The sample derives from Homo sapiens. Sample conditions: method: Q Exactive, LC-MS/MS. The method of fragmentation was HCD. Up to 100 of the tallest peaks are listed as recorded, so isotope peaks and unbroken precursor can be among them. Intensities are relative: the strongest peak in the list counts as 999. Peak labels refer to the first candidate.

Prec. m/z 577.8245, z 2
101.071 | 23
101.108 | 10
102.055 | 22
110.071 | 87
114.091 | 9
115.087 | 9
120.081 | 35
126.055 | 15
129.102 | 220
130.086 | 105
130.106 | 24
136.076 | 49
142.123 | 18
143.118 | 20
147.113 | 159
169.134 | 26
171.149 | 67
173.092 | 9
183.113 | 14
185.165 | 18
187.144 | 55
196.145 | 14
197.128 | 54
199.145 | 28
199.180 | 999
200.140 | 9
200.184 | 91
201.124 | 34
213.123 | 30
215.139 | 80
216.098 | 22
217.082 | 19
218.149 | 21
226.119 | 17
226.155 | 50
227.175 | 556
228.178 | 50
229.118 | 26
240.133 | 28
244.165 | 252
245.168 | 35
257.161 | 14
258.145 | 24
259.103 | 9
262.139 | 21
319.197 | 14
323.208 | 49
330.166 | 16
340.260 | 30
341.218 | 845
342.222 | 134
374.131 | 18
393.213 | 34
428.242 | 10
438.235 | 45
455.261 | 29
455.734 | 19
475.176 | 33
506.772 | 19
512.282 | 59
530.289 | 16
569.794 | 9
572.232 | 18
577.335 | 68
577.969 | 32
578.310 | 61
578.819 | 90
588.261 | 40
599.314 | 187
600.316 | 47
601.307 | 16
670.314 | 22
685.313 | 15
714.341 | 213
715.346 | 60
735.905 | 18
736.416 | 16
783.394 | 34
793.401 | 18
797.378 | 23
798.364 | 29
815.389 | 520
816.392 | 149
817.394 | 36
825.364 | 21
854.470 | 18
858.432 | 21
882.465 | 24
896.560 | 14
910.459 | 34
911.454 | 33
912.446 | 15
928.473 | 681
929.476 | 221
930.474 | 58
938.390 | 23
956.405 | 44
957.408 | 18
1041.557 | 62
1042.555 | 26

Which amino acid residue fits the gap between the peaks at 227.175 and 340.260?
A gap of 113.085 fits leucine or isoleucine (L/I), residue mass 113.084.

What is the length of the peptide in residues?
It has 11 residues.

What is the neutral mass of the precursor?
Mass (neutral) 1153.634 Da, computed as (m/z − 1.00728) × 2.

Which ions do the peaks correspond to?
199.180 is a(2), 341.218 is y(3), 928.473 is y(9), 227.175 is b(2), 815.389 is y(8), 244.165 is y(2), 929.476 is y(9) iso1, 129.102 is y(1)-H2O, 714.341 is y(7), 599.314 is y(6), 147.113 is y(1), 816.392 is y(8) iso1, 342.222 is y(3) iso1, 130.086 is y(1)-NH3, 200.184 is a(2) iso1, 215.139 is int(IT), 1041.557 is y(10), 715.346 is y(7) iso1, 512.282 is y(5), 930.474 is y(9) iso2, 187.144 is int(IT-CO), 197.128 is int(IT-H2O), 226.155 is y(2)-H2O, 228.178 is b(2) iso1, 323.208 is y(3)-H2O, 600.316 is y(6) iso1, 438.235 is y(4)-NH3, 817.394 is y(8) iso2, 245.168 is y(2) iso1, 910.459 is y(9)-H2O, 340.260 is b(3), 455.261 is y(4), 798.364 is y(8)-NH3, 1042.555 is y(10) iso1, 130.106 is y(1)-H2O iso1, 797.378 is y(8)-H2O, 217.082 is int(TD), 455.734 is y(9)-H2O²⁺, 374.131 is int(DSGN), 330.166 is int(ITD), 101.108 is imm(K), 259.103 is int(SGN)

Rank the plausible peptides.
IIITDSGNPPK, probability 99%